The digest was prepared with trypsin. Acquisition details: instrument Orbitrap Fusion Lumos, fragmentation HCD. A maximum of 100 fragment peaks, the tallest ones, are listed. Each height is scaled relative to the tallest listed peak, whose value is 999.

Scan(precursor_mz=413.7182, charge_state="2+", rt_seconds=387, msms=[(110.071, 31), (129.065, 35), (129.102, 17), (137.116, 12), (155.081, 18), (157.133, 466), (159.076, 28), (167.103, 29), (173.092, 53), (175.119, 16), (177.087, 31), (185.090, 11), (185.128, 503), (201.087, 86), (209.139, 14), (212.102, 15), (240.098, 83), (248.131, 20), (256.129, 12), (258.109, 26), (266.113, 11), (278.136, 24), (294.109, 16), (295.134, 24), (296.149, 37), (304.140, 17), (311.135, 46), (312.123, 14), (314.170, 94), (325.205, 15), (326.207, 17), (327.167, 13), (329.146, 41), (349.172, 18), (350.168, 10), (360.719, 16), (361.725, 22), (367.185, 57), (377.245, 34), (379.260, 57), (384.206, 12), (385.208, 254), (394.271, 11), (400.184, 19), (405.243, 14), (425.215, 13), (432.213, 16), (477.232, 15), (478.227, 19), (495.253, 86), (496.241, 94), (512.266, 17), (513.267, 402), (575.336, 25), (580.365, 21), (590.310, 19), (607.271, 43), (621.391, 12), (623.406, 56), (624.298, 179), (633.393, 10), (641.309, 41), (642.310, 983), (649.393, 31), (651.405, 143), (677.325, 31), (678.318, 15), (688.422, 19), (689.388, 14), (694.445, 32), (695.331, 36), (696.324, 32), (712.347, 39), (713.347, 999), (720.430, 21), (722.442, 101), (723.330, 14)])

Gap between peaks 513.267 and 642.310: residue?
The spacing comes out at 129.043. That corresponds to glutamate (E), residue mass 129.043.

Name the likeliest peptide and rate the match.
1. LAEQAER(+10.01), 0.99

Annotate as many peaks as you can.
y_3 (385.208), y_6 (713.347), b_2 (185.128), b_3 (314.170), b_5 (513.267), b_6 (642.310), y_4-H2O++ (248.131), y_6-H2O (695.331), y_6-NH3 (696.324), b_5-H2O (495.253), b_5-NH3 (496.241), b_6-H2O (624.298), a_2 (157.133), AE-CO internal (173.092), AE internal (201.087), EQ-H2O internal (240.098), EQ internal (258.109), AEQ-H2O internal (311.135), AEQ internal (329.146), AEQA internal (400.184)

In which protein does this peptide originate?
14-3-3 protein eta (YWHAH, Q04917), residues 13 to 19; the same sequence is also encoded elsewhere (other genes: 6).

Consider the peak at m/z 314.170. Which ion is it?
m/z 314.170 represents b_3, namely the first 3 residues (LAE), charge 1+.

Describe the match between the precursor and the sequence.
Against the calculated m/z of 413.7183, the error is -0.2 ppm.